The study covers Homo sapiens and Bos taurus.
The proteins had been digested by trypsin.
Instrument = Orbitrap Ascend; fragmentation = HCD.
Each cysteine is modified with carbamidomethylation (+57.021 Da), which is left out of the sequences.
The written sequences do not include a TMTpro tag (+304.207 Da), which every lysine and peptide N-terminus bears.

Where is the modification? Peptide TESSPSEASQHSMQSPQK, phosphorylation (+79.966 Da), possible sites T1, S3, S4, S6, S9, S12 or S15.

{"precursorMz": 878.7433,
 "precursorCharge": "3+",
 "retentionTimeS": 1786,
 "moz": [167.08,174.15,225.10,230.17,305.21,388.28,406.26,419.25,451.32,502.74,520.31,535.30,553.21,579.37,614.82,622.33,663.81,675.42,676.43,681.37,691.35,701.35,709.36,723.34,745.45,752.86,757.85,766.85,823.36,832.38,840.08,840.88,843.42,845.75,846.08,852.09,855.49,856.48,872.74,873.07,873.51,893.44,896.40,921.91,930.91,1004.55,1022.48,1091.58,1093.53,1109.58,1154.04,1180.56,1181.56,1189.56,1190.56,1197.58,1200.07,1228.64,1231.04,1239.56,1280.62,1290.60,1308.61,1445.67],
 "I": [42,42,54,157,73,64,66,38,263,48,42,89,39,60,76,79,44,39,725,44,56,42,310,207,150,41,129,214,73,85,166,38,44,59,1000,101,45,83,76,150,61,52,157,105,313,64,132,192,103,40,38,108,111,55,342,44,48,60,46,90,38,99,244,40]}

The fragment evidence, b12^2+ at 766.85, b13^2+ at 832.38 and b14^2+ at 896.40, agrees with S15 but not with S12. Localization to S15 is in line with b11^2+ at 723.34, b12^2+ at 766.85 and b10 at 1308.61; localization to S9 is not. The signal assigned to b11^2+ at 723.34, b12^2+ at 766.85 and b10 at 1308.61 is compatible with S15 and not with S6. The modification is placed on S15, which gives TESSPSEASQHSMQS[Phospho]PQK.

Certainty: firm
Assigned peaks: 225.10 int. HS, 305.21 whole tag, 406.26 b1, 451.32 y1, 535.30 b2, 579.37 y2, 614.82 y8-H3PO4^2+, 622.33 b3, 663.81 y8^2+, 676.43 y3, 681.37 a4, 691.35 b4-H2O, 709.36 b4, 723.34 b11^2+, 745.45 y4-H3PO4, 757.85 b12-H2O^2+, 766.85 b12^2+, 823.36 b13-H2O^2+, 832.38 b13^2+, 843.42 y4, 846.08 prec-H3PO4^3+, 872.74 prec-H2O^3+, 873.07 prec-NH3^3+, 873.51 y5-H3PO4, 893.44 b6, 896.40 b14^2+, 930.91 b15-H3PO4^2+, 1022.48 b7, 1091.58 y7-H3PO4, 1093.53 b8, 1180.56 b9, 1181.56 b9 13C, 1189.56 y7, 1228.64 y8-H3PO4, 1280.62 a10, 1290.60 b10-H2O, 1308.61 b10, 1445.67 b11